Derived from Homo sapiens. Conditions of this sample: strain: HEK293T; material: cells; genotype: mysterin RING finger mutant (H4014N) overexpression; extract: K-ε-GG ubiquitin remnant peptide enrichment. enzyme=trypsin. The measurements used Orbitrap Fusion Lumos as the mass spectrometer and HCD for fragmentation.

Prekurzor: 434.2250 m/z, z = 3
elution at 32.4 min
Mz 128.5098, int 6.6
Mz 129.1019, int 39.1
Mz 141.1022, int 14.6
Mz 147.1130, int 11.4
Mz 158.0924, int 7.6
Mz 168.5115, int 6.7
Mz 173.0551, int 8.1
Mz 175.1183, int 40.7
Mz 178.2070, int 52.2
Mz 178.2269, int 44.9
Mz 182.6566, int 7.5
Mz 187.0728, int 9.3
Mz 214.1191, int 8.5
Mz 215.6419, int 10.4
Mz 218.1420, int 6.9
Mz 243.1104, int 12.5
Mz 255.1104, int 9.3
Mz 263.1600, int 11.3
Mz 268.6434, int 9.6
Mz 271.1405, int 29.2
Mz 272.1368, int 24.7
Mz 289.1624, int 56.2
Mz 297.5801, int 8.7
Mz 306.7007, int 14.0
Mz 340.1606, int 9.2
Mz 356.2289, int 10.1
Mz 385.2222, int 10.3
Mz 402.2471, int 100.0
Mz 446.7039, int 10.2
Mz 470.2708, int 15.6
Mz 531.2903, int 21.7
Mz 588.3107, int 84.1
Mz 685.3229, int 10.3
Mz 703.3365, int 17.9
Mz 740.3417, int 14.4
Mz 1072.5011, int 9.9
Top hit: LK[+114.0429]NQDGEINR
Estimated confidence: very strong
Other possibilities: nothing close
Precursor error: +0.0 ppm
Cleavages seen: 8 of 9
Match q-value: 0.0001
Protein match: RING finger protein 214 (RNF214, Q8ND24)
Taxon: Homo sapiens
Order not fixed by the main ion series: L1-K2
Interpreted peaks: {"175.1183": "y_1", "289.1624": "y_2", "402.2471": "y_3", "531.2903": "y_4", "588.3107": "y_5", "703.3365": "y_6", "356.2289": "b_2", "470.2708": "b_3", "158.0924": "y_1-NH3", "272.1368": "y_2-NH3", "385.2222": "y_3-NH3", "685.3229": "y_6-H2O", "173.0551": "int DG", "187.0728": "int GE", "243.1104": "int NQ"}